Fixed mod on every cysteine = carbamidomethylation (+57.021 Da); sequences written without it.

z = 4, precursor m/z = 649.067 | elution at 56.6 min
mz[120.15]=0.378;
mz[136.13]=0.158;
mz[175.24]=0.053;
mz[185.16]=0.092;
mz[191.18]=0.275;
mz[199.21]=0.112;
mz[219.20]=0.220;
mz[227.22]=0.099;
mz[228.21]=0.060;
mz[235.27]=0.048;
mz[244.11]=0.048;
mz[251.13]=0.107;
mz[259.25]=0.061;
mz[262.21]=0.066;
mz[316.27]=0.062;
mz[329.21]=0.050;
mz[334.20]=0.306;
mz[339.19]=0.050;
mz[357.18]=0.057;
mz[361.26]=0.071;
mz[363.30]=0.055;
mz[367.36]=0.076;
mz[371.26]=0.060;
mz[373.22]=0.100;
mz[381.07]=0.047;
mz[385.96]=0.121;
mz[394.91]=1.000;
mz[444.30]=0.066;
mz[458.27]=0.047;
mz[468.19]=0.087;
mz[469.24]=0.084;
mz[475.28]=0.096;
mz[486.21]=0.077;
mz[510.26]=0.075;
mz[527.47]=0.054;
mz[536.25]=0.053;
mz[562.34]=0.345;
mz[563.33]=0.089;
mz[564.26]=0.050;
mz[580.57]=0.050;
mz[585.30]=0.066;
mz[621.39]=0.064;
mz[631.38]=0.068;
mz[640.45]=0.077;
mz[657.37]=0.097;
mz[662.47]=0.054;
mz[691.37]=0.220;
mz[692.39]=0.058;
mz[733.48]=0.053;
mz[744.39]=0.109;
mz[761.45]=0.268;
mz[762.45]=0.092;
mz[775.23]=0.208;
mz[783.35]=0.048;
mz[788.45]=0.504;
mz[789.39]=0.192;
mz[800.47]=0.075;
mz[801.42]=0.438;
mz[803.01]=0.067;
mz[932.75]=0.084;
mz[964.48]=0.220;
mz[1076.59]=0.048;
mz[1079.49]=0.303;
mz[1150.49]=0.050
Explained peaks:
175.24	y1
262.21	y2
361.26	y3
475.28	y4
562.34	y5
691.37	y6
788.45	y7
394.91	y7^2
444.30	y8^2
775.23	y14^2
932.75	y17^2
640.45	b12^2
244.11	y2-H2O
458.27	y4-NH3
357.18	b4-NH3
486.21	b5-NH3
585.30	b6-NH3
259.25	a3
563.33	y5 isotope
692.39	y6 isotope
789.39	y7 isotope
Top candidate: NN[Deamidated]GSEVQSLDPHKIEGVPESNVSR [fairly confident]
Modifications: deamidation on N2
Calculated monoisotopic mass: 2592.2416 Da
Bond coverage: 11 of 23
Precursor neutral mass: 2592.239 Da
Order taken from the database: N1-Q7, S8-D10, P11-H12, K13-G16

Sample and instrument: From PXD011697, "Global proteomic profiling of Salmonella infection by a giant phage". Organism(s): Salmonella phage SPN3US. Recorded for this sample: material: cells; medium: M9CA medium with glucose. Enzyme used for proteolysis: trypsin. Measurements were performed with Orbitrap Fusion Lumos as the instrument. Expect fragment mass errors of up to 0.5 m/z.